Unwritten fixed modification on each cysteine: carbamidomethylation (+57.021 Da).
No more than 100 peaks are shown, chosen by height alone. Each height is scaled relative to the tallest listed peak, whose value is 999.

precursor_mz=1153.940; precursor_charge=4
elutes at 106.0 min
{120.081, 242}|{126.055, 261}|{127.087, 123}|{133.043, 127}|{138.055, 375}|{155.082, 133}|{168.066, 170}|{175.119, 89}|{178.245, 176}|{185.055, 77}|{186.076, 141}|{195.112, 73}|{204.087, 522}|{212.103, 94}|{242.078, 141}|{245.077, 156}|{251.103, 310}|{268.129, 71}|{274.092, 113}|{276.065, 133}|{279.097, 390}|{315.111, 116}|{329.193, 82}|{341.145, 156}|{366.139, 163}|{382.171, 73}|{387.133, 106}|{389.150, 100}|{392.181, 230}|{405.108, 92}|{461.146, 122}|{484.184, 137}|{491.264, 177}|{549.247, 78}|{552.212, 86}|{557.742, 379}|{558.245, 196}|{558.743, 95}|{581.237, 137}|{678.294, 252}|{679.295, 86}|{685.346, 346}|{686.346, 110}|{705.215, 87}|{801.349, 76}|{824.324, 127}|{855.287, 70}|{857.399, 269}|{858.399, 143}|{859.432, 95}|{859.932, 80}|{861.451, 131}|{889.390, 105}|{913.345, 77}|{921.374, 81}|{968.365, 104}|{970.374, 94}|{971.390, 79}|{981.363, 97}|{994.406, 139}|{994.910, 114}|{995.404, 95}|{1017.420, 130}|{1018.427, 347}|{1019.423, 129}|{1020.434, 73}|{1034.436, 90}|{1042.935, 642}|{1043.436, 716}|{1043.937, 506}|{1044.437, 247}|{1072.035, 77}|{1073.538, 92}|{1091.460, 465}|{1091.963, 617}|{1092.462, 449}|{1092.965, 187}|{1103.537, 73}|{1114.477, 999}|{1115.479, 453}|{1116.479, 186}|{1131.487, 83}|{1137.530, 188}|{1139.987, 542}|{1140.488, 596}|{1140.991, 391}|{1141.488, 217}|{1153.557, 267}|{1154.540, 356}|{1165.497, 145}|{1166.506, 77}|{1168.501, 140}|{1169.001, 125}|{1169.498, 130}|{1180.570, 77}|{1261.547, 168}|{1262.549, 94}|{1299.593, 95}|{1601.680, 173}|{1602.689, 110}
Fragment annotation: y4+ (491.264), y6+ +GH (685.346), y8+ +GN[Deamidated] (857.399), y9+ +C (1017.420), y10+ +P (1114.477), y10++ (557.742), y11+ +F (1261.547), y14+ +PNE (1601.680), y14++ (801.349), y17++ +PCE (994.406), y18++ +P (1042.935), y19++ +P (1091.460), y20++ +P (1139.987), y21++ +G (1168.501), b2+ +DY (279.097), b3+ +L (392.181), b4+ +C (552.212), b8+ (981.363), a2+ (251.103), GP-CO internal (127.087), GP internal (155.082), PP internal (195.112), PN internal (212.103), ED internal (245.077), CD internal (276.065), CGP internal (315.111), EPN internal (341.145), PCE internal (387.133), LCD internal (389.150), EDC internal (405.108), CDGQ internal (461.146), PPCE internal (484.184), PPPPC internal (549.247), PPPCE internal (581.237), PPPPCE internal (678.294), Imm-F (120.081), Imm-C(cam) (133.043), y10++ iso1 (558.245), y10++ iso2 (558.743), PPPPCE internal iso1 (679.295), y6+ iso1 (686.346), y8+ iso1 (858.399), y17++ iso1 (994.910), y17++ iso2 (995.404), y9+ iso1 (1018.427), y9+ iso2 (1019.423), y9+ iso3 (1020.434), y18++ iso1 (1043.436), y18++ iso2 (1043.937), y18++ iso3 (1044.437), y19++ iso1 (1091.963), y19++ iso2 (1092.462), y19++ iso3 (1092.965), y10+ iso1 (1115.479), y10+ iso2 (1116.479), y20++ iso1 (1140.488), y20++ iso2 (1140.991), y20++ iso3 (1141.488), y21++ iso1 (1169.001), y21++ iso2 (1169.498), y11+ iso1 (1262.549), y14+ iso1 (1602.689)
Peptide: DYLCDGQEDCEDGSDELDCGPPPPCEPNEFPCGN[Deamidated]GHCALK isolated at M+1 - 0.90
Modifications: deamidation on N34
Intensity explained: 74%
Organism: Homo sapiens
Precursor neutral mass: 4611.731 Da (M+1 peak)
Order not shown by the fragments: D1-Y2, D5-E8, D9-C19, P24-E26, P27-E29, G33-N34, G35-H36, C37-K40

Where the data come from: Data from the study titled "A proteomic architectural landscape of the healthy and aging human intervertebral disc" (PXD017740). Taxonomy: Homo sapiens. Recorded for this sample: material: intervertebral disc; extract: 4M guanidine hydrochloride extract, tryptic peptides; fraction: high pH reversed-phase fraction 2. The protease used was trypsin. Acquired on Orbitrap Fusion Lumos with HCD.